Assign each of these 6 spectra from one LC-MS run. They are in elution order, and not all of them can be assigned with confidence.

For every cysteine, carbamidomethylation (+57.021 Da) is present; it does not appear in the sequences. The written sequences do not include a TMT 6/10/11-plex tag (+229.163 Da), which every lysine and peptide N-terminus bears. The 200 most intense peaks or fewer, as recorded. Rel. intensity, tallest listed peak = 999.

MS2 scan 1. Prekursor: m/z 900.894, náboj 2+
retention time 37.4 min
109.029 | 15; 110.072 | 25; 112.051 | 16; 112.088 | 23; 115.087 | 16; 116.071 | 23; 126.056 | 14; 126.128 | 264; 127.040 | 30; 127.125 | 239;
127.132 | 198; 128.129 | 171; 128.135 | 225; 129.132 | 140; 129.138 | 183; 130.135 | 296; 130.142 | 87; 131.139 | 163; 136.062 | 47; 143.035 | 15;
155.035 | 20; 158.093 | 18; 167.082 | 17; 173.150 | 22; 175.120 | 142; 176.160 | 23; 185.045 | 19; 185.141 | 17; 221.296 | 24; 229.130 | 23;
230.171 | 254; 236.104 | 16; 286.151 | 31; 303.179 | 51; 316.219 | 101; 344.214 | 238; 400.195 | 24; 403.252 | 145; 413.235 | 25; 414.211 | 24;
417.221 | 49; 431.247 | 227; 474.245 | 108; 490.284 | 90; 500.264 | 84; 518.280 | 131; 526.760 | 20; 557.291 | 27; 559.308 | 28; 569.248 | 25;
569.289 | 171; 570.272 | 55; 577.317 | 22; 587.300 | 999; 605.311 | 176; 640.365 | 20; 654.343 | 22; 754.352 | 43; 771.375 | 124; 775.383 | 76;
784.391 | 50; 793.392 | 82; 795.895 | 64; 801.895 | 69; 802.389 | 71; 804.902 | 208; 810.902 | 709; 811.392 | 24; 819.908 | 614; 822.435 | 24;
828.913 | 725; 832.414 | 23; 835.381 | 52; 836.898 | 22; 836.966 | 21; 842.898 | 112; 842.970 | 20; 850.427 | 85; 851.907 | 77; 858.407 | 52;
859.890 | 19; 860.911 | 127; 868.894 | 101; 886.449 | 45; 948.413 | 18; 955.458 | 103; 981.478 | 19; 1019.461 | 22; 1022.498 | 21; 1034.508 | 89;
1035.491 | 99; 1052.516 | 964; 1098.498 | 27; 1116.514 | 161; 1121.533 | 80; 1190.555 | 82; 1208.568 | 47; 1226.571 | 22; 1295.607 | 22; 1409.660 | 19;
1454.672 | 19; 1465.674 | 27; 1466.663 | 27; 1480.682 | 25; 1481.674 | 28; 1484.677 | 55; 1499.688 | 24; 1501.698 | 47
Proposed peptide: NSSS(+79.97)PPSPSSM(+15.99)NQR, 0.95
Chemical formula: C65[13C]4H115N21[15N]O30PS; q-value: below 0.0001; Observed mass: 1799.773 Da; Order taken from the database: P6-S7, P8-M11
Annotation:
175.120  y1
303.179  y2
417.221  y3
835.381  y7
1019.461  y9
1116.514  y10
344.214  b1
431.247  b2
518.280  b3
158.093  y1-NH3
286.151  y2-NH3
400.195  y3-NH3
771.375  y7-CH4SO
858.407  y8-CH4SO
955.458  y9-CH4SO
1098.498  y10-H2O
413.235  b2-H2O
500.264  b3-H2O
587.300  b4-H3PO4
948.413  b7-H2O
1052.516  b9-H3PO4
316.219  a1
403.252  a2
490.284  a3
851.907  parent-H3PO4++
868.894  parent-CH4SO++
112.088  imm. R-NH3
230.171  tag ion
126.128  reporter ion
127.125  reporter ion
127.132  reporter ion
128.129  reporter ion
128.135  reporter ion
129.132  reporter ion
129.138  reporter ion
130.135  reporter ion
130.142  reporter ion
131.139  reporter ion

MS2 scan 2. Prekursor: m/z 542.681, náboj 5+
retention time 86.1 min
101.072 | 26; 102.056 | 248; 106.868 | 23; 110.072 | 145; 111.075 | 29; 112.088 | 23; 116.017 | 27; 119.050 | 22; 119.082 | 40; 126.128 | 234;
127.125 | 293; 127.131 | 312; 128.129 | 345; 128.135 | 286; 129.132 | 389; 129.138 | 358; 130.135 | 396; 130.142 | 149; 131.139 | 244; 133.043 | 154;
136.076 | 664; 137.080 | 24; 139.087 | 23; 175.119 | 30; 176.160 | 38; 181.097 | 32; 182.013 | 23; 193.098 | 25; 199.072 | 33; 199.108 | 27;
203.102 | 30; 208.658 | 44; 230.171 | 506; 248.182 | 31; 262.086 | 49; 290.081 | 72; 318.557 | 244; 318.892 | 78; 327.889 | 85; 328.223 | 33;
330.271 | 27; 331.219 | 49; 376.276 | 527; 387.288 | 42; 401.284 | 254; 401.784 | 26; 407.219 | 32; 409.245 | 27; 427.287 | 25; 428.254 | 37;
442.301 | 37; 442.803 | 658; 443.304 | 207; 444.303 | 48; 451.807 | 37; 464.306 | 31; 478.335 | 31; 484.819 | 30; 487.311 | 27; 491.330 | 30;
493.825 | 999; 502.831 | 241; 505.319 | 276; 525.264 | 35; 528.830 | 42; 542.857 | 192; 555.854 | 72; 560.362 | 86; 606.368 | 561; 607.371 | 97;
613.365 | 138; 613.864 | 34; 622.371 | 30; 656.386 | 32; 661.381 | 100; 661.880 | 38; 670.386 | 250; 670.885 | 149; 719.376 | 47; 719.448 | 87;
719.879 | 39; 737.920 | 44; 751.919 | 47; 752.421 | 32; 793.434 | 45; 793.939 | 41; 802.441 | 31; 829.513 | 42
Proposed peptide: TIKT(+79.97)PEDGGYTCEITEK, 0.99
Chemical formula: C106[13C]12H193N23[15N]3O41PS; Observed mass: 2708.369 Da; Order taken from the database: I2-K3, T4-G9, Y10-E13
Annotation:
376.276  y1
505.319  y2
606.368  y3
719.448  y4
331.219  b1
401.284  b3++
719.376  b9++
487.311  y2-H2O
442.803  b4-H3PO4++
491.330  b5-H3PO4++
555.854  b6-H3PO4++
613.365  b7-H3PO4++
670.386  b9-H3PO4++
751.919  b10-H3PO4++
802.441  b11-H3PO4++
262.086  TC internal
290.081  CE internal
102.056  imm. E
133.043  imm. C(cam)
136.076  imm. Y
230.171  tag ion
126.128  reporter ion
127.125  reporter ion
127.131  reporter ion
128.129  reporter ion
128.135  reporter ion
129.132  reporter ion
129.138  reporter ion
130.135  reporter ion
130.142  reporter ion
131.139  reporter ion
137.080  imm. Y isotope
401.784  b3++ isotope
443.304  b4-H3PO4++ isotope
607.371  y3 isotope
613.864  b7-H3PO4++ isotope
670.885  b9-H3PO4++ isotope
719.879  b9++ isotope
752.421  b10-H3PO4++ isotope

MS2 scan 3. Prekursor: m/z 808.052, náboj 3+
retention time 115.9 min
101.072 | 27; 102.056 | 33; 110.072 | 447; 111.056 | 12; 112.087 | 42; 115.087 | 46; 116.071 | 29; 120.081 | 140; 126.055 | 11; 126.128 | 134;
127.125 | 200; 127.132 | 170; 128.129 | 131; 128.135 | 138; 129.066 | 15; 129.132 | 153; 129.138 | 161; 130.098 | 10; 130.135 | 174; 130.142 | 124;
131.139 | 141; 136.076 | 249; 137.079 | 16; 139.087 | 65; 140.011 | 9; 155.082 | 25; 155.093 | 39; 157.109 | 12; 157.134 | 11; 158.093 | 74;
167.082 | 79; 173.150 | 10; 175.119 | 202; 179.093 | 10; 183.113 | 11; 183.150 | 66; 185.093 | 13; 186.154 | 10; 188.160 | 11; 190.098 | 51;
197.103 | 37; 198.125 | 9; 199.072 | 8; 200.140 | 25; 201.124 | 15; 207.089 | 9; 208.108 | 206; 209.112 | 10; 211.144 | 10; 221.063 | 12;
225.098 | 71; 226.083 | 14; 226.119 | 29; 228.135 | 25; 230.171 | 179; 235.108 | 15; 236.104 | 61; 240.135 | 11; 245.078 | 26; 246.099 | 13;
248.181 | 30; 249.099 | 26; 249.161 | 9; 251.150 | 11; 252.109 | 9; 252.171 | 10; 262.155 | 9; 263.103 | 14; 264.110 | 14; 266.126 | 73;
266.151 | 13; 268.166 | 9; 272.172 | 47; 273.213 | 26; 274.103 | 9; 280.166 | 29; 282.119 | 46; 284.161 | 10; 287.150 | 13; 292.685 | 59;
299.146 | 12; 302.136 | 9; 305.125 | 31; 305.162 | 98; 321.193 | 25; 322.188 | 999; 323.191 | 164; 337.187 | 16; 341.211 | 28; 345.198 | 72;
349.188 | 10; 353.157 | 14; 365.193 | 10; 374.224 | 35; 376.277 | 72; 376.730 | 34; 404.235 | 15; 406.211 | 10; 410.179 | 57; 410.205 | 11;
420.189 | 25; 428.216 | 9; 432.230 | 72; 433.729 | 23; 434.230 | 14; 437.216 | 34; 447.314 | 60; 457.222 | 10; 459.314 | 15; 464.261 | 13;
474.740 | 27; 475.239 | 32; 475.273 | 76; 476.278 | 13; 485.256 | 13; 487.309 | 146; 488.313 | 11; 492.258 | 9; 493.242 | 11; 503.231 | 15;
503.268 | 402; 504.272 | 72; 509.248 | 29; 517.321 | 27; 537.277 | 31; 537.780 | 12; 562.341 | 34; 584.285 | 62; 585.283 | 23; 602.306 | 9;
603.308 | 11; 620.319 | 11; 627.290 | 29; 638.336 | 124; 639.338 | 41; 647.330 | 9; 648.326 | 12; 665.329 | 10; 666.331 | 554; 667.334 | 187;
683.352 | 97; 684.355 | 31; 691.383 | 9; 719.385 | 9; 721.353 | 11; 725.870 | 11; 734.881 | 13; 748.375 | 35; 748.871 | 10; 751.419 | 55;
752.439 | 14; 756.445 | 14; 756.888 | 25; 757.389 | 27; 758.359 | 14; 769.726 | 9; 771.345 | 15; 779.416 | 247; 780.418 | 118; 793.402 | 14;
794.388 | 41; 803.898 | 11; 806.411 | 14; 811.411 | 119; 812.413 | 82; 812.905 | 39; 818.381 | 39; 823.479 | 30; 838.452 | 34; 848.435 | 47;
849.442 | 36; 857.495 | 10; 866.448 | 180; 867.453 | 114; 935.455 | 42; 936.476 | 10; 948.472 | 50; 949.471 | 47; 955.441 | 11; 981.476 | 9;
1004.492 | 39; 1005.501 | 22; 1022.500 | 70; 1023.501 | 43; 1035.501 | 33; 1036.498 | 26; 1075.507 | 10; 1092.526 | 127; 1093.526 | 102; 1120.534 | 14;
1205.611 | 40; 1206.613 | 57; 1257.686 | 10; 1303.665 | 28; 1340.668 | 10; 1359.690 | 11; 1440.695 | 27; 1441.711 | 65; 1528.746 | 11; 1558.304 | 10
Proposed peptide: DSAYISSS(+79.97)PLGSHQVFDFR, 0.75; DSAYISS(+79.97)SPLGSHQVFDFR, 0.25
The doubt is over which residue is modified.
Observed mass: 2421.134 Da
Annotation (first sequence):
175.119  y1
322.188  y2
437.216  y3
584.285  y4
683.352  y5
811.411  y6
406.211  y6++
948.472  y7
474.740  y7++
1035.501  y8
1092.526  y9
1205.611  y10
603.308  y10++
345.198  b1
432.230  b2
503.268  b3
666.331  b4
779.416  b5
866.448  b6
157.109  y1-H2O
158.093  y1-NH3
305.162  y2-NH3
420.189  y3-NH3
793.402  y6-H2O
794.388  y6-NH3
509.248  y8-H2O++
1075.507  y9-NH3
485.256  b3-H2O
648.326  b4-H2O
848.435  b6-H2O
1022.500  b8-H3PO4
404.235  a2
475.273  a3
638.336  a4
751.419  a5
838.452  a6
183.113  IS-H2O internal
183.150  PL-CO internal
197.103  SH-CO internal
200.140  QV-CO internal
201.124  IS internal
207.089  SH-H2O internal
211.144  PL internal
225.098  SH internal
228.135  QV internal
235.108  AY internal
263.103  FD internal
264.110  GSH-H2O internal
266.126  HQ internal
268.166  PLG internal
282.119  GSH internal
353.157  SHQ internal
365.193  HQV internal
410.179  GSHQ internal
492.258  PLGSH internal
620.319  PLGSHQ internal
101.072  imm. Q
110.072  imm. H
112.087  imm. R-NH3
120.081  imm. F
136.076  imm. Y
230.171  tag ion
126.128  reporter ion
127.125  reporter ion
127.132  reporter ion
128.129  reporter ion
128.135  reporter ion
129.132  reporter ion
129.138  reporter ion
130.135  reporter ion
130.142  reporter ion
131.139  reporter ion
137.079  imm. Y isotope
323.191  y2 isotope
475.239  y7++ isotope
476.278  a3 isotope
504.272  b3 isotope
639.338  a4 isotope
667.334  b4 isotope
684.355  y5 isotope
780.418  b5 isotope
812.413  y6 isotope
849.442  b6-H2O isotope
867.453  b6 isotope
949.471  y7 isotope
1023.501  b8-H3PO4 isotope
1036.498  y8 isotope
1093.526  y9 isotope
1206.613  y10 isotope

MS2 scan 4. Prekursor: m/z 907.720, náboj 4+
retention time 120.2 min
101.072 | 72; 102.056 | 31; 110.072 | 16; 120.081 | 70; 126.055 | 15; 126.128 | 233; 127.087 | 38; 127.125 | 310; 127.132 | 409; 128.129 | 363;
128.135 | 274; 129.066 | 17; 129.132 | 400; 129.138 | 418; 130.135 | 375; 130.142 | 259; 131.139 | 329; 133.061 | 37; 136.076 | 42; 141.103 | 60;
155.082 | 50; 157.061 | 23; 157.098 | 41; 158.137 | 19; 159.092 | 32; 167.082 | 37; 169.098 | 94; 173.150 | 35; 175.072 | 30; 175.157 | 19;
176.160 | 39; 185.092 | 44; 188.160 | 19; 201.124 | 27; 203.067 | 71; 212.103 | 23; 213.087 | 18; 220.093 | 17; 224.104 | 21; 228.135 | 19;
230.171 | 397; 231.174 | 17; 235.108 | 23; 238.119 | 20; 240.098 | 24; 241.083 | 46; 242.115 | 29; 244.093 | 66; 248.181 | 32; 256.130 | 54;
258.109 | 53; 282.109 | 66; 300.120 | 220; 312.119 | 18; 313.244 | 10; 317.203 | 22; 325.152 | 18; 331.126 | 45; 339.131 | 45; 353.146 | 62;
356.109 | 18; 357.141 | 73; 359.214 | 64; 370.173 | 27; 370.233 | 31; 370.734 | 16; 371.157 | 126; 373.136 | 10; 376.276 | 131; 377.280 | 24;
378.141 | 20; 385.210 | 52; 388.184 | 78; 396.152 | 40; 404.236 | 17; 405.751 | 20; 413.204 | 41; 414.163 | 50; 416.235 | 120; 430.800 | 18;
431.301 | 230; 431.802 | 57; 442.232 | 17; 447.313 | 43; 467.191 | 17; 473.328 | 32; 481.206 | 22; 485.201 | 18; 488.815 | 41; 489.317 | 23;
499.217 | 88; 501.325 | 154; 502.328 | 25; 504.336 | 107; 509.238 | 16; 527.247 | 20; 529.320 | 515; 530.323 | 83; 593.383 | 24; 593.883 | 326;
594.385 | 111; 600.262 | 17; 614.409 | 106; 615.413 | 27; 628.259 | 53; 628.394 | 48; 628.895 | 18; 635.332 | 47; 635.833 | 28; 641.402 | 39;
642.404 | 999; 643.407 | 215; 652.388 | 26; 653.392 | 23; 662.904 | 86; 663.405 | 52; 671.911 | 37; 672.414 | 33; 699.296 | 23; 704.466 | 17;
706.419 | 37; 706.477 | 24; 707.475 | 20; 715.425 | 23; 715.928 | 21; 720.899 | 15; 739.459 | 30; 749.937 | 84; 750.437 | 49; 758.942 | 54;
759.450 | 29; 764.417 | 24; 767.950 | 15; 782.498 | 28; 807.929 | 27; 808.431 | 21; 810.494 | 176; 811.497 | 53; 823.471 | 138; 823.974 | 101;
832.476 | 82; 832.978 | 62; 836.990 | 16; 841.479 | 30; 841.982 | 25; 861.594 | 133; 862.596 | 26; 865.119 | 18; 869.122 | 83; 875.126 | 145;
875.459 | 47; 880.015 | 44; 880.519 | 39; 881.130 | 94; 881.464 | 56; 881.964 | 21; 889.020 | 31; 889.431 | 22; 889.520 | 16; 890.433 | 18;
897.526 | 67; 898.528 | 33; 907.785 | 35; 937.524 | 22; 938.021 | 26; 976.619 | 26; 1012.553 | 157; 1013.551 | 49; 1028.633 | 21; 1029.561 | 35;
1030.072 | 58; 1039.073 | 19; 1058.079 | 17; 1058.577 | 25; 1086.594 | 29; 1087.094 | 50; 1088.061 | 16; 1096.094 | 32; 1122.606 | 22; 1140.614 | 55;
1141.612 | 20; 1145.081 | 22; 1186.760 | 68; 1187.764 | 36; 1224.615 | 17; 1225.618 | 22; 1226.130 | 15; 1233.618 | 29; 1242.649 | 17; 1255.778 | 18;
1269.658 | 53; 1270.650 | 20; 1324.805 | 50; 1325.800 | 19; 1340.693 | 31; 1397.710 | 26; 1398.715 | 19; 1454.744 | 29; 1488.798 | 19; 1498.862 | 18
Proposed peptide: EGLLPASDQEAGGPSDIFSSSS(+79.97)PLDKGAK, 0.95
Chemical formula: C146[13C]12H255N35[15N]3O56P; Observed mass: 3626.851 Da; Order taken from the database: P14-F18, S21-S22, P23-L24
Annotation:
376.276  y1
447.313  y2
504.336  y3
861.594  y4
431.301  y4++
976.619  y5
488.815  y5++
1186.760  y7
593.883  y7++
720.899  y9++
764.417  y10++
807.929  y11++
359.214  b1
416.235  b2
529.320  b3
642.404  b4
739.459  b5
810.494  b6
897.526  b7
1012.553  b8
1140.614  b9
1269.658  b10
1340.693  b11
1397.710  b12
1454.744  b13
1255.778  y8-H3PO4
628.394  y8-H3PO4++
671.911  y9-H3PO4++
715.425  y10-H3PO4++
758.942  y11-H3PO4++
832.476  y12-H3PO4++
889.020  y13-H3PO4++
1122.606  b9-H2O
501.325  a3
614.409  a4
782.498  a6
127.087  GP-CO internal
129.066  AG internal
141.103  PA-CO internal
155.082  GP internal
157.061  SS-H2O internal
157.098  PS-CO internal
167.082  PS-H2O internal
169.098  PA internal
175.072  SS internal
185.092  PS internal
203.067  SD internal
212.103  GGP internal
224.104  GPS-H2O internal
235.108  FS internal
238.119  PAS-H2O internal
240.098  QE-H2O internal
242.115  GPS internal
244.093  DQ internal
256.130  PAS internal
258.109  QE internal
282.109  PSD-H2O internal
300.120  PSD internal
331.126  SDQ internal
357.141  GPSD internal
371.157  PASD internal
373.136  DQE internal
378.141  S(+79.97)PL internal
413.204  PSDI internal
499.217  PASDQ internal
628.259  PASDQE internal
101.072  imm. Q
102.056  imm. E
120.081  imm. F
230.171  tag ion
126.128  reporter ion
127.125  reporter ion
127.132  reporter ion
128.129  reporter ion
128.135  reporter ion
129.132  reporter ion
129.138  reporter ion
130.135  reporter ion
130.142  reporter ion
131.139  reporter ion
231.174  tag ion isotope
377.280  y1 isotope
431.802  y4++ isotope
489.317  y5++ isotope
502.328  a3 isotope
530.323  b3 isotope
594.385  y7++ isotope
615.413  a4 isotope
628.895  y8-H3PO4++ isotope
643.407  b4 isotope
672.414  y9-H3PO4++ isotope
715.928  y10-H3PO4++ isotope
759.450  y11-H3PO4++ isotope
808.431  y11++ isotope
811.497  b6 isotope
832.978  y12-H3PO4++ isotope
862.596  y4 isotope
889.520  y13-H3PO4++ isotope
898.528  b7 isotope
1013.551  b8 isotope
1141.612  b9 isotope
1187.764  y7 isotope
1398.715  b12 isotope

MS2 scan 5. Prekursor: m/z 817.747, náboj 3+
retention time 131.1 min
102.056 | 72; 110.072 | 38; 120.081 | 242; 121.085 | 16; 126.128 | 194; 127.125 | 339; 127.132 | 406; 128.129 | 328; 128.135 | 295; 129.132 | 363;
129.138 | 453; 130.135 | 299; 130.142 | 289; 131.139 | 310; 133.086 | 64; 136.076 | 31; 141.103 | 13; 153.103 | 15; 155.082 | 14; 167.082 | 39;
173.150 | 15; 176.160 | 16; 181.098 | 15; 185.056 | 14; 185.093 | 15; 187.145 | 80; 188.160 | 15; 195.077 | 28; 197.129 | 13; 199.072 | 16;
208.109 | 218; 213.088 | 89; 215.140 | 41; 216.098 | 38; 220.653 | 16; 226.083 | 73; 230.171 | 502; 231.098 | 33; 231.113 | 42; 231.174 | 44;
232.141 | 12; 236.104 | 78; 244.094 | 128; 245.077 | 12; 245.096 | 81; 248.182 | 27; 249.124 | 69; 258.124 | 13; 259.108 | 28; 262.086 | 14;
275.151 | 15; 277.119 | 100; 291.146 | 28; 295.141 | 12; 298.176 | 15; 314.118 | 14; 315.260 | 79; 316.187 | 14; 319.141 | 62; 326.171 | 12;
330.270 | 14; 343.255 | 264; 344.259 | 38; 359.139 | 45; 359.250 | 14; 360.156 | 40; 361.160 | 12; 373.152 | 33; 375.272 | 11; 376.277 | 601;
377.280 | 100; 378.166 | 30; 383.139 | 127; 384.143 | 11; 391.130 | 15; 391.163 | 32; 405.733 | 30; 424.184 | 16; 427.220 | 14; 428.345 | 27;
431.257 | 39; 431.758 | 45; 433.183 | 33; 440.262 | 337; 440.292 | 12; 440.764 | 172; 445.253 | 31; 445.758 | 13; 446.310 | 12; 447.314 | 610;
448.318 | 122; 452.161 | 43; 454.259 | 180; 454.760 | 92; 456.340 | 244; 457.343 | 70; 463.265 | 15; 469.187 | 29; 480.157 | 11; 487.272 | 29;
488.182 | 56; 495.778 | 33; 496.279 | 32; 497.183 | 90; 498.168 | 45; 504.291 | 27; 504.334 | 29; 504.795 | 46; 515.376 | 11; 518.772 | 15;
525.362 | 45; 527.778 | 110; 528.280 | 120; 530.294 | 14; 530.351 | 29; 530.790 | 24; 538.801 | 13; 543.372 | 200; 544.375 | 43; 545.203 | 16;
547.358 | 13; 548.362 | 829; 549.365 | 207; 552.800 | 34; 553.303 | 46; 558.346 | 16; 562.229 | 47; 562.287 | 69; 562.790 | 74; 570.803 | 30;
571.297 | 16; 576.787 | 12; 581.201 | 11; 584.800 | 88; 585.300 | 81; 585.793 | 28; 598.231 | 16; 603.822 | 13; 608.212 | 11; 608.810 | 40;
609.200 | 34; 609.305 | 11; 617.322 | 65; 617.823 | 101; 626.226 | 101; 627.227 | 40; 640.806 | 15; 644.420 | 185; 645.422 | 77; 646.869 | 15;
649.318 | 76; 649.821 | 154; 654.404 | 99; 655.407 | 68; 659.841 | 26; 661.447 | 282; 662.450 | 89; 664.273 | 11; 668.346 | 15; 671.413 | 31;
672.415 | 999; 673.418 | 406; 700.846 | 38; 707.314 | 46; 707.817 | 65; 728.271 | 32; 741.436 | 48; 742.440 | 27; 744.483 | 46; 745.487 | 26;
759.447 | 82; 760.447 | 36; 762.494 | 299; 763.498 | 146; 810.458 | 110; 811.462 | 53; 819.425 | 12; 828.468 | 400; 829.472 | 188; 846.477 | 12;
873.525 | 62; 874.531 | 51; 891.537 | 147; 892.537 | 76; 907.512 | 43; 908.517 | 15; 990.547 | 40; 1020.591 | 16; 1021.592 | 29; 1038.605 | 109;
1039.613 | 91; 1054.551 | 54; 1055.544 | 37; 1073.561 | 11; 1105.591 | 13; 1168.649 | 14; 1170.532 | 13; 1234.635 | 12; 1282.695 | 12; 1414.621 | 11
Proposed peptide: LISESS(+79.97)PM(+15.99)NEFETLTAK, 0.98
Chemical formula: C98[13C]8H174N21[15N]2O38PS; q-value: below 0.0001; Observed mass: 2450.219 Da; Order taken from the database: S6-M8, N9-E10
Annotation:
376.277  y1
447.314  y2
548.362  y3
661.447  y4
762.494  y5
891.537  y6
1038.605  y7
343.255  b1
456.340  b2
543.372  b3
672.415  b4
759.447  b5
1170.532  b8
359.250  y1-NH3
530.351  y3-H2O
644.420  y4-NH3
744.483  y5-H2O
873.525  y6-H2O
1020.591  y7-H2O
525.362  b3-H2O
654.404  b4-H2O
741.436  b5-H2O
828.468  b6-H3PO4
315.260  a1
428.345  a2
515.376  a3
187.145  TL-CO internal
197.129  TL-H2O internal
213.088  ET-H2O internal
215.140  TL internal
216.098  NE-CO internal
226.083  NE-H2O internal
231.098  ET internal
244.094  NE internal
245.096  PM(+15.99) internal
249.124  EF-CO internal
259.108  EF-H2O internal
262.086  M(+15.99)N internal
277.119  EF internal
298.176  TLT-H2O internal
316.187  TLT internal
359.139  PM(+15.99)N internal
360.156  FET-H2O internal
373.152  NEF-H2O internal
378.166  FET internal
391.130  M(+15.99)NE internal
391.163  NEF internal
488.182  PM(+15.99)NE internal
102.056  imm. E
120.081  imm. F
230.171  tag ion
126.128  reporter ion
127.125  reporter ion
127.132  reporter ion
128.129  reporter ion
128.135  reporter ion
129.132  reporter ion
129.138  reporter ion
130.135  reporter ion
130.142  reporter ion
131.139  reporter ion
121.085  imm. F isotope
231.174  tag ion isotope
344.259  b1 isotope
361.160  FET-H2O internal isotope
377.280  y1 isotope
448.318  y2 isotope
457.343  b2 isotope
544.375  b3 isotope
549.365  y3 isotope
645.422  y4-NH3 isotope
655.407  b4-H2O isotope
662.450  y4 isotope
673.418  b4 isotope
742.440  b5-H2O isotope
745.487  y5-H2O isotope
760.447  b5 isotope
763.498  y5 isotope
829.472  b6-H3PO4 isotope
874.531  y6-H2O isotope
892.537  y6 isotope
1039.613  y7 isotope

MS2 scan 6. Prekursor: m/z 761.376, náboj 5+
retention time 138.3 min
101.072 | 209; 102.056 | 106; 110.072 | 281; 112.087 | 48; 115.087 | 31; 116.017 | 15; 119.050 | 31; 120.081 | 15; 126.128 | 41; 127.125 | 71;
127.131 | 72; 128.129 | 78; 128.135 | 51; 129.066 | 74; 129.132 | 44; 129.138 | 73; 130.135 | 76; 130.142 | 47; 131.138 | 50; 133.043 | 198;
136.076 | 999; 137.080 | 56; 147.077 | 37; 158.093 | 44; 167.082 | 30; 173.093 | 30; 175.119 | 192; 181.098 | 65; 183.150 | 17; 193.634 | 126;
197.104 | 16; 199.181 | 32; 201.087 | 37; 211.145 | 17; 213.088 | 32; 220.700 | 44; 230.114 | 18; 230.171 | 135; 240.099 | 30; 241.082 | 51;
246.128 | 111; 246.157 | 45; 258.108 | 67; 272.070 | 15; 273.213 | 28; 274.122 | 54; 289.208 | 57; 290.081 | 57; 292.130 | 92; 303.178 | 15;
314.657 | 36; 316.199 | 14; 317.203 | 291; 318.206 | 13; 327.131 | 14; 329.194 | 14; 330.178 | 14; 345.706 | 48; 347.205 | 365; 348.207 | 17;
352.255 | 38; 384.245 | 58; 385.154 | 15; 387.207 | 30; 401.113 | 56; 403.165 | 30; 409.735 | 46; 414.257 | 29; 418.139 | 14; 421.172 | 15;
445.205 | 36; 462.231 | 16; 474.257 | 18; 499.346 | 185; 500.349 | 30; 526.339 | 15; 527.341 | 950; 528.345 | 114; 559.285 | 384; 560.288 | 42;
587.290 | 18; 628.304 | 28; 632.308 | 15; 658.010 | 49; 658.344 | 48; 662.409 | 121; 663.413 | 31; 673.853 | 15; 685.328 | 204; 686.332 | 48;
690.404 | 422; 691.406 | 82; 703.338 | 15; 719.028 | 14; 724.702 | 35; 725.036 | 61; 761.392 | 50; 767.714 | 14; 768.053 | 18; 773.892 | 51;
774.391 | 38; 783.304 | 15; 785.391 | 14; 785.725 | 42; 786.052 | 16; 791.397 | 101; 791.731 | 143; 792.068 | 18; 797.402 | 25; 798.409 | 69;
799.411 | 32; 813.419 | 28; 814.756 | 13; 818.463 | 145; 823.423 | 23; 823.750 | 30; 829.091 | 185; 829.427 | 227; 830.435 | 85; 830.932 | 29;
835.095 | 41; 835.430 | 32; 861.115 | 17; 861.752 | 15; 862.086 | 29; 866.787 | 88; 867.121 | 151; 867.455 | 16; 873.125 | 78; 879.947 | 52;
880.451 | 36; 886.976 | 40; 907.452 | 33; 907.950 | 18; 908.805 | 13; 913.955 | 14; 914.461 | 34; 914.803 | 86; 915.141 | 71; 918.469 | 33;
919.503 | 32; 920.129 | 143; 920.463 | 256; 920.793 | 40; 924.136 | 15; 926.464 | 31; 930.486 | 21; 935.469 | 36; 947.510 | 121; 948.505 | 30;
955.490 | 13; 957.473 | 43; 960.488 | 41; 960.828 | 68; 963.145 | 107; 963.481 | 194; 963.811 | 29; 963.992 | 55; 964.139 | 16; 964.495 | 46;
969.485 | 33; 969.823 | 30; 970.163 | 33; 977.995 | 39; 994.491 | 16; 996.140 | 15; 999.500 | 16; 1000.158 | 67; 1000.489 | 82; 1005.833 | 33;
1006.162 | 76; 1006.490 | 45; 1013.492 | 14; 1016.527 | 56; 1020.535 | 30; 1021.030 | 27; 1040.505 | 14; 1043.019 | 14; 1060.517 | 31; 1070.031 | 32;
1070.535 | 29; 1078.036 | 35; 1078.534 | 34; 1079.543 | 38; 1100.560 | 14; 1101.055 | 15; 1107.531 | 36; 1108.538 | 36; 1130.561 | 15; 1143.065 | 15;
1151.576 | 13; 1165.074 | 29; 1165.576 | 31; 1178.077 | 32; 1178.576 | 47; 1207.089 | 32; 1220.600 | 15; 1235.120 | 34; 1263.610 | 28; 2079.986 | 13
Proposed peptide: SPLYQECLLAEAEGRPLREPGSSHLGS(+79.97)PDTAR, 0.99
Chemical formula: C156[13C]4H258N46[15N]O56PS; Observed mass: 3801.844 Da; Order taken from the database: L9-E19, P20-S23, H24-L25, G26-S27
Annotation:
175.119  y1
246.157  y2
347.205  y3
462.231  y4
559.285  y5
783.304  y7
861.752  y24+++
317.203  b1
414.257  b2
527.341  b3
690.404  b4
818.463  b5
947.510  b6
1107.531  b7
814.756  b19+++
924.136  b23+++
158.093  y1-NH3
329.194  y3-H2O
330.178  y3-NH3
445.205  y4-NH3
628.304  y6-H3PO4
314.657  y6-H3PO4++
685.328  y7-H3PO4
798.409  y8-H3PO4
935.469  y9-H3PO4
1263.610  y13-H3PO4
632.308  y13-H3PO4++
879.947  y17-H3PO4++
930.486  b6-NH3
289.208  a1
499.346  a3
662.409  a4
1079.543  a7
173.093  TA internal
183.150  PL-CO internal
201.087  AE internal
211.145  PL internal
213.088  PD internal
230.114  QE-CO internal
240.099  QE-H2O internal
246.128  CL-CO internal
258.108  QE internal
272.070  EC-H2O internal
274.122  CL internal
290.081  EC internal
292.130  YQ internal
385.154  ECL-H2O internal
387.207  CLL internal
403.165  ECL internal
418.139  QEC internal
421.172  YQE internal
101.072  imm. Q
102.056  imm. E
110.072  imm. H
112.087  imm. R-NH3
133.043  imm. C(cam)
136.076  imm. Y
230.171  tag ion
126.128  reporter ion
127.125  reporter ion
127.131  reporter ion
128.129  reporter ion
128.135  reporter ion
129.132  reporter ion
129.138  reporter ion
130.135  reporter ion
130.142  reporter ion
131.138  reporter ion
137.080  imm. Y isotope
318.206  b1 isotope
348.207  y3 isotope
500.349  a3 isotope
528.345  b3 isotope
560.288  y5 isotope
663.413  a4 isotope
686.332  y7-H3PO4 isotope
691.406  b4 isotope
799.411  y8-H3PO4 isotope
862.086  y24+++ isotope
880.451  y17-H3PO4++ isotope
948.505  b6 isotope
1108.538  b7 isotope

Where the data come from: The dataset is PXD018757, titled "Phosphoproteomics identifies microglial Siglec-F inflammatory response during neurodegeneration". This one is from Mus musculus. The sample: method: TMT labelled, phosphopeptide enrichment, LC-MS/MS. Proteins were digested with trypsin. Fragmentation by HCD.